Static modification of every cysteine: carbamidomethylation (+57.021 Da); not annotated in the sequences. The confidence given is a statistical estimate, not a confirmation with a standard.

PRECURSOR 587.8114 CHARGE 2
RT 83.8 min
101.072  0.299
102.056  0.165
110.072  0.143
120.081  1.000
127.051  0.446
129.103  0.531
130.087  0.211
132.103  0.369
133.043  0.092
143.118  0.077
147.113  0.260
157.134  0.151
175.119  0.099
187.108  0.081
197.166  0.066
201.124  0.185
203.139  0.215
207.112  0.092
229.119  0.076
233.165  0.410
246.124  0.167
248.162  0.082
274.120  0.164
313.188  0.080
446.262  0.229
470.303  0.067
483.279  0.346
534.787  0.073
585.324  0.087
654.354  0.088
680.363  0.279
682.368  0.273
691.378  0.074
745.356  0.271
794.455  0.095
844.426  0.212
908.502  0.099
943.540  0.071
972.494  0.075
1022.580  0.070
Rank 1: KLDIDCVQAI
ID confidence: confident
Mods: only the fixed ones; Precursor mass error: +1.6 ppm; Share of listed intensity explained: 22%; Cleavages seen: 6 of 9; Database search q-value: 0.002; Organism: Homo sapiens; Peptide ends: one end was not made by the enzyme; Residues whose order the peaks leave open: K1-I4
Fragment matches:
101.072  0.299 <Q immonium>
102.056  0.165 <unknown>
110.072  0.143 <unknown>
120.081  1.000 <unknown>
127.051  0.446 <unknown>
129.103  0.531 <unknown>
130.087  0.211 <unknown>
132.103  0.369 <y1>
133.043  0.092 <C(cam) immonium>
143.118  0.077 <unknown>
147.113  0.260 <unknown>
157.134  0.151 <unknown>
175.119  0.099 <unknown>
187.108  0.081 <unknown>
197.166  0.066 <unknown>
201.124  0.185 <unknown>
203.139  0.215 <y2>
207.112  0.092 <unknown>
229.119  0.076 <unknown>
233.165  0.410 <unknown>
246.124  0.167 <unknown>
248.162  0.082 <unknown>
274.120  0.164 <unknown>
313.188  0.080 <y3-H2O>
446.262  0.229 <unknown>
470.303  0.067 <b4>
483.279  0.346 <unknown>
534.787  0.073 <unknown>
585.324  0.087 <b5>
654.354  0.088 <unknown>
680.363  0.279 <unknown>
682.368  0.273 <unknown>
691.378  0.074 <unknown>
745.356  0.271 <b6>
794.455  0.095 <unknown>
844.426  0.212 <b7>
908.502  0.099 <unknown>
943.540  0.071 <unknown>
972.494  0.075 <b8>
1022.580  0.070 <unknown>

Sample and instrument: The sample comes from Homo sapiens. Experimental condition: material: brain tumor tissue; clinical group: meningioma. Cleaved with trypsin. Run on Q Exactive, fragmented with HCD.